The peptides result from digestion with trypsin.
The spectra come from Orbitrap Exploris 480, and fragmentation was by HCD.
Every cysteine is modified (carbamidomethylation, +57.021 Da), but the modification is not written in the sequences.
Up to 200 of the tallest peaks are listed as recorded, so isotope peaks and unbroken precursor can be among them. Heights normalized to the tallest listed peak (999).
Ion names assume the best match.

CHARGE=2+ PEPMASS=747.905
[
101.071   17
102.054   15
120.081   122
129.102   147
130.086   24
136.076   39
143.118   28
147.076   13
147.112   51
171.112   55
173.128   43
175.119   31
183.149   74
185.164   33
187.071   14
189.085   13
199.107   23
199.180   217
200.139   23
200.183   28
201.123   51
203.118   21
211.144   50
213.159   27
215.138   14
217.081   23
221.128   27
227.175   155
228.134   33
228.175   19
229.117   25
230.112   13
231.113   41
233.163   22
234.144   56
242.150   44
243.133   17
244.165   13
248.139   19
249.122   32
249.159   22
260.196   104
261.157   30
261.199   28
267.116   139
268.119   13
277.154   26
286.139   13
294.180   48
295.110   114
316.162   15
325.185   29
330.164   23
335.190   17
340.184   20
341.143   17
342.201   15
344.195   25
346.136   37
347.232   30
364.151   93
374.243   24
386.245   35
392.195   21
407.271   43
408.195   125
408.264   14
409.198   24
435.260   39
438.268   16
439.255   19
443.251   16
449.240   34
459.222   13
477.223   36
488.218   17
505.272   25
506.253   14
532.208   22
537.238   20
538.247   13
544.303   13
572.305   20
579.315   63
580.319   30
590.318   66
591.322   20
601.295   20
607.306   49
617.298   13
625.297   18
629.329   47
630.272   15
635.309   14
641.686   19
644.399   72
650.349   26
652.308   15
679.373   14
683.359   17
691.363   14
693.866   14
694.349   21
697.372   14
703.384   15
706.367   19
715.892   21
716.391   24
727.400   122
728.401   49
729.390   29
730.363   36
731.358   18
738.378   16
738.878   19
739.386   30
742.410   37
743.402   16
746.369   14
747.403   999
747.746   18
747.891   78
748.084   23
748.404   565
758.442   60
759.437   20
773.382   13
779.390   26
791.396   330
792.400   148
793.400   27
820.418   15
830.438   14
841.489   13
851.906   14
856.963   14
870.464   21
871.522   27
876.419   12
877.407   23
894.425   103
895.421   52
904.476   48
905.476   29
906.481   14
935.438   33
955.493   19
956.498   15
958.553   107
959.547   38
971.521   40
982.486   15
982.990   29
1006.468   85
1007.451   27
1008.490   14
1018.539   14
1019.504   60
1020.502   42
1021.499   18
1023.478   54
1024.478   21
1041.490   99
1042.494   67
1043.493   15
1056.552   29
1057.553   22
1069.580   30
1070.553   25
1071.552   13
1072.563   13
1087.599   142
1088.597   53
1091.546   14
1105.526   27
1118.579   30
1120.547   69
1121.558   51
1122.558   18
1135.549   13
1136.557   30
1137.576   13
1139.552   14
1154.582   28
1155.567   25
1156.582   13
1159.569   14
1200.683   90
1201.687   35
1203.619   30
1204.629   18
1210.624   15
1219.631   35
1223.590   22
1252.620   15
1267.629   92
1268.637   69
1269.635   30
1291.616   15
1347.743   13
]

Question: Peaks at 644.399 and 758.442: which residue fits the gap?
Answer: The peaks are 114.043 apart, matching asparagine (N) with residue mass 114.043.

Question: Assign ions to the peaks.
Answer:
147.112 y1 +K
234.144 y2 +S
347.232 y3 +I
644.399 y6 +PSL
758.442 y7 +N
871.522 y8 +I
958.553 y9 +S
1087.599 y10 +E
544.303 y10^2
1200.683 y11 +L
1347.743 y12 +F
295.110 b2 +M(ox)F
408.195 b3 +L
537.238 b4 +E
129.102 y1-H2O
130.086 y1-NH3
1069.580 y10-H2O
231.113 b2-CH4SO
344.195 b3-CH4SO
267.116 a2
739.386 precursor-NH3^2
325.185 int. INP
330.164 int. LES
443.251 int. LESI
102.054 imm(E)
120.081 imm(F)
268.119 a2 M+1
409.198 b3 M+1
1088.597 y10 M+1
1201.687 y11 M+1

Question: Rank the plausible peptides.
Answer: M(ox)FLESINPSLISK (fairly high) or LIFTDIPSAEM(ox)IK with an M+1 precursor (very low)
Likely interfering peptide: EPLLFDEAPFTSK (2+), giving y3 335.190, b3 340.184, y5 579.315, y6 650.349, y7 779.390, y8 894.425, y9 1041.490, b10 1159.569